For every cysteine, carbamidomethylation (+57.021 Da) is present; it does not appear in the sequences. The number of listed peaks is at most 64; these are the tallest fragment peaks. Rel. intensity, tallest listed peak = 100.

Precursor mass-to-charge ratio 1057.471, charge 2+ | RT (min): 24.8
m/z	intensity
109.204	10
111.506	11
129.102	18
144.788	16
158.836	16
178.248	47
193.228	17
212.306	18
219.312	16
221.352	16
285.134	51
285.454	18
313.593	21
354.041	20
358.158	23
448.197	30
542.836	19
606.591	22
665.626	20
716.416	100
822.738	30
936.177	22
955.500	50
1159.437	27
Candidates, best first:
1. FHYDNTEHDPYLHSNPK (confidence 0.60)
2. another sequence or form (confidence 0.40)
Neutral mass: 2112.927 Da
Assigned peaks: 285.13 is b2 | 955.50 is y8 | 448.20 is b3 | 1159.44 is b9 | 129.10 is y1-18

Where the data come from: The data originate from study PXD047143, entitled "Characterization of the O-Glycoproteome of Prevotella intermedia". Sample species: Prevotella intermedia ATCC 25611 = DSM 20706. The sample: strain: ATCC 25611. The peptides result from digestion with trypsin. The measurements were made on Orbitrap Fusion Lumos.